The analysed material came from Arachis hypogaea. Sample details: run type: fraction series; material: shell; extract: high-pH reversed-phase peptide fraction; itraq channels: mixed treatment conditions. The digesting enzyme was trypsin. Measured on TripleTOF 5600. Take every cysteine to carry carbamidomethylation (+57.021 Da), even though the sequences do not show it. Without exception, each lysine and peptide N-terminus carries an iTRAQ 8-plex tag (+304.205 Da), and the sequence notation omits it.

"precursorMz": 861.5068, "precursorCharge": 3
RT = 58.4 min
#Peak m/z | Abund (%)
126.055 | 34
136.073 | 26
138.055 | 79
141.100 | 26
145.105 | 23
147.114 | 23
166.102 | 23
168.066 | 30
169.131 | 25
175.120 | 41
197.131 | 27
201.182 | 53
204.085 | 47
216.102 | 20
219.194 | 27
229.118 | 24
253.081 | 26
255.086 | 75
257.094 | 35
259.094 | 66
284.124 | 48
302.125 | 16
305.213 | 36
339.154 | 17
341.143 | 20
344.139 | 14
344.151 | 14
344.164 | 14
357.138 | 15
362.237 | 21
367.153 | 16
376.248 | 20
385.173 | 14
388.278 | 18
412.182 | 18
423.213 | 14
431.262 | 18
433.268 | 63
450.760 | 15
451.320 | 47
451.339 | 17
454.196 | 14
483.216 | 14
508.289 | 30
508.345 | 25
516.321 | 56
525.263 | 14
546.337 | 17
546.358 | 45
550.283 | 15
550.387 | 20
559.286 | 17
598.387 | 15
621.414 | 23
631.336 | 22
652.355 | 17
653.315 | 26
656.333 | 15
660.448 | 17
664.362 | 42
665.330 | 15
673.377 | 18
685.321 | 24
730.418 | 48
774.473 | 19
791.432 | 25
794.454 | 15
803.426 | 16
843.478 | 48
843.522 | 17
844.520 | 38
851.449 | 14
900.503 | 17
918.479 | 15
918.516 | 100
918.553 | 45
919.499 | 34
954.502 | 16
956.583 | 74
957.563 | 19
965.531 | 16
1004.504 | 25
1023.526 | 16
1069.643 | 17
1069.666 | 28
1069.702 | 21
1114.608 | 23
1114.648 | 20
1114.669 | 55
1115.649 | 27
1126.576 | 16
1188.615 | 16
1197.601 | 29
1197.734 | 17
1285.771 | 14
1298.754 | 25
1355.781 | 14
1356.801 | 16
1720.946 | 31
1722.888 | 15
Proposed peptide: QIIN[Deamidated]SGPVIASQLLLVDEVIR (prob. 0.98)
Modified residues: deamidation on N4
Formula: C109[13C]7H200N29[15N]O35
Intensity explained: 26%
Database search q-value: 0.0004
Species: Arachis hypogaea
Marked peaks: 175.120 is y_1 | 516.321 is y_4 | 631.336 is y_5 | 730.418 is y_6 | 843.478 is y_7 | 956.583 is y_8 | 1069.666 is y_9 | 1197.734 is y_10 | 1355.781 is y_12 | 433.268 is b_1 | 546.358 is b_2 | 774.473 is b_4 | 918.516 is b_6 | 1114.648 is b_8 | 1298.754 is b_10 | 900.503 is b_6-H2O | 305.213 is tag ion | 1115.649 is b_8 M+1